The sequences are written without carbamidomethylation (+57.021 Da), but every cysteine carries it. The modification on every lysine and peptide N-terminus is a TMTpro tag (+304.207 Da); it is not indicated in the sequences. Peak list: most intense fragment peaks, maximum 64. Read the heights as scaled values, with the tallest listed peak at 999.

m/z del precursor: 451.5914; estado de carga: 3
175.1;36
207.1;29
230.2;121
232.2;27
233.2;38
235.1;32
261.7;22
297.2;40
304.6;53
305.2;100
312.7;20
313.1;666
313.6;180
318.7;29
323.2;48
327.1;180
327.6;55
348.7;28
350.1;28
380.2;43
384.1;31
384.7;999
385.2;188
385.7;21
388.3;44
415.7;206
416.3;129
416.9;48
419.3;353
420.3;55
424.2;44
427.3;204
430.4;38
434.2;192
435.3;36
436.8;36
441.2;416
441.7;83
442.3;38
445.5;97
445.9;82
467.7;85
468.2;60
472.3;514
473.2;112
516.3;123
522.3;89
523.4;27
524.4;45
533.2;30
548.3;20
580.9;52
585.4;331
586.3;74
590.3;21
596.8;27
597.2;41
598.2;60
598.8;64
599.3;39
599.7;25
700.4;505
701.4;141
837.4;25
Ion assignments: 175.1 -> y1, 472.3 -> y4, 585.4 -> y5, 700.4 -> y6, 837.4 -> y7, 467.7 -> y8^2, 516.3 -> b2, 327.1 -> b3^2, 384.7 -> b4^2, 441.2 -> b5^2, 419.3 -> b1 or y7^2, 445.9 -> prec-18^3, 473.2 -> y4+i, 586.3 -> y5+i, 701.4 -> y6+i
Hits:
  NPHDLPSLR, near certain, 99%
Chemical formula: C53[13C]7H98N16[15N]2O17; Calculated monoisotopic mass: 1351.7533 Da; Intensity explained: 52%; Cleavages seen: 6 of 8; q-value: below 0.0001; Protein match: Uncharacterized protein (KY5_6578, A0A291QJB1); Residues: 156-164; Neutral mass: 1351.752 Da; Stretches of unproven order: P6-L8

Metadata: The sample under study is from Streptomyces formicae. enzyme=trypsin. Instrument: Orbitrap Eclipse, CID. Fragment masses are of low resolution, good to about 0.5 m/z.